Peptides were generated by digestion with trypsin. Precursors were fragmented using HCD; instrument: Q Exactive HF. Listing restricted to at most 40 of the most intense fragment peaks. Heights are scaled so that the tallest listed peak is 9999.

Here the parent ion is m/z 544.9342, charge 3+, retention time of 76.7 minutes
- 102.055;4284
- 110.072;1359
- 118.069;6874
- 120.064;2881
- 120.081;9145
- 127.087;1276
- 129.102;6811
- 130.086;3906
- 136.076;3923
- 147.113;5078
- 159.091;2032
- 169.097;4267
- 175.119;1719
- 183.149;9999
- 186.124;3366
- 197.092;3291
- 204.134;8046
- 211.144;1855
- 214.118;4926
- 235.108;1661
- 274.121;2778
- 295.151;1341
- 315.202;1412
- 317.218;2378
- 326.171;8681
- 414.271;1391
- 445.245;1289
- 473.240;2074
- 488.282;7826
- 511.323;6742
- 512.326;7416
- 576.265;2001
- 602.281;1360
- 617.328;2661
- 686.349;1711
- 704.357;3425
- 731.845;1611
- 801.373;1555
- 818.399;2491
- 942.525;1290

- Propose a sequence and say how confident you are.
  * VNPIDFENSEGNLGK | confident, 99%

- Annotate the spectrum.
  E immonium (102.055), F immonium (120.081), y1-H2O (129.102), y1-NH3 (130.086), y1 (147.113), int PI-CO (183.149), a2 (186.124), b2-NH3 (197.092), y2 (204.134), int PI (211.144), b2 (214.118), y3 (317.218), int PID (326.171), int PIDF (473.240), y5 (488.282), int PIDFE (602.281), y6 (617.328), b6 (686.349), y7 (704.357), y8-NH3 (801.373), y8 (818.399)

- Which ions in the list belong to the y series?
  y1, y2, y3, y5, y6, y7 and y8.

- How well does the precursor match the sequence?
  Calc. m/z 544.9336, error +1.0 ppm.

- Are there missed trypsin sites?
  No.